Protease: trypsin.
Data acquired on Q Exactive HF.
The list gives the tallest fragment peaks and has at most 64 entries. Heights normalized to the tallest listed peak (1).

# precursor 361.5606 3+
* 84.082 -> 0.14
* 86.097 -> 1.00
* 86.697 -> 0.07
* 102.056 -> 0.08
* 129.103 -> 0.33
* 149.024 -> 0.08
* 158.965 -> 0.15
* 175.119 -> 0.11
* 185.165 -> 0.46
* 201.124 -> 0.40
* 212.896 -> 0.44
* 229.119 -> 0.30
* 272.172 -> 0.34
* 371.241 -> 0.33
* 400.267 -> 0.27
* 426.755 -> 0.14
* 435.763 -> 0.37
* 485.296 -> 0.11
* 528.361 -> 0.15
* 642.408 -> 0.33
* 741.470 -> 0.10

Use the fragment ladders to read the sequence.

Precursor m/z 361.5606, charge 3+, neutral mass 1081.660 Da.

y ladder as read from the C-terminus, with water plus a proton (19.018) as the base:
y1 175.119: +156.101 = R
y2 272.172: +97.053 = P
y3 400.267: +128.095 = K
y4 528.361: +128.094 = K
y5 642.408: +114.047 = N
y6 741.470: +99.062 = V
Remaining mass between the last y ion and MH+: 341.20 = residues left unassigned

Partial sequence: [gap 341.20]VNKKPR.

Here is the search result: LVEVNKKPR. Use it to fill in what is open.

341.20: LVE, 341.195 by calculation
The whole peptide comes to 1081.661 Da, against 1081.660 measured.

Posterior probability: 99%
Fragment matches:
175.119	y1
272.172	y2
400.267	y3
528.361	y4
642.408	y5
741.470	y6
371.241	y6²⁺
435.763	y7²⁺
485.296	y8²⁺
426.755	y7-H2O²⁺
185.165	a2
201.124	int VE-CO
229.119	int VE
84.082	K-NH3 immonium
86.097	L/I immonium
102.056	E immonium